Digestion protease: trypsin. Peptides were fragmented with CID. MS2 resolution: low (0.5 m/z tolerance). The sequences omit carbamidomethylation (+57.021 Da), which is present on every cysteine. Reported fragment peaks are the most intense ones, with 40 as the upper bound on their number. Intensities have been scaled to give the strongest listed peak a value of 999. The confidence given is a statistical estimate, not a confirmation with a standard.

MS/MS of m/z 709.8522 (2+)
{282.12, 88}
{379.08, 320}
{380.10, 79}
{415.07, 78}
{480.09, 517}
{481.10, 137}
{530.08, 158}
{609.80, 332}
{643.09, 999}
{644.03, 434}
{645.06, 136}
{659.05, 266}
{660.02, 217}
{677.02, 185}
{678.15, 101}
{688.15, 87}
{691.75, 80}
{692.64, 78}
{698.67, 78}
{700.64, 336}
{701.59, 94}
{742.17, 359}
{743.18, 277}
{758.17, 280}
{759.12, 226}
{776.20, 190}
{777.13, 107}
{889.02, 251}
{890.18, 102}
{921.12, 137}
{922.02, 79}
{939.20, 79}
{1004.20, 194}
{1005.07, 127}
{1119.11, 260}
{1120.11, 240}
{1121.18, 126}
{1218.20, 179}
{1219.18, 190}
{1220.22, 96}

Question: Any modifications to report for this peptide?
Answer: No reportable modification.

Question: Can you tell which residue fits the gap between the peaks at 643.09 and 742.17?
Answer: The separation is 99.08, consistent with valine (V) at residue mass 99.07.

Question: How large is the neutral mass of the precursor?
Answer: Evaluating 2 × (m/z − 1.00728) gives 1417.690 Da.

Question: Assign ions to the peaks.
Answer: 379.08 y3 +GFR, 480.09 y4 +T, 643.09 y5 +Y, 742.17 y6 +V, 889.02 y7 +F, 1004.20 y8 +D, 1119.11 y9 +D, 1218.20 y10 +V, 609.80 y10^2, 415.07 b4, 530.08 b5 +D, 677.02 b6 +F, 776.20 b7 +V, 939.20 b8 +Y, 282.12 b3-H2O, 659.05 b6-H2O, 758.17 b7-H2O, 921.12 b8-H2O, 700.64 prec-H2O^2, 380.10 y3 13C, 481.10 y4 13C, 644.03 y5 13C, 678.15 b6 13C, 777.13 b7 13C, 890.18 y7 13C, 922.02 b8-H2O 13C, 1005.07 y8 13C

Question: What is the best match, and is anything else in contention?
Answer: VTVDDFVYTGFR
Probability: 99%

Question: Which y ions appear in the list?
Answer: y3, y4, y5, y6, y7, y8, y9 and y10.

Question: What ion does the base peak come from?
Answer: That's y5 at m/z 643.09, in other words the last 5 residues (YTGFR), charge 1+.

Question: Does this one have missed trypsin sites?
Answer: Zero missed sites.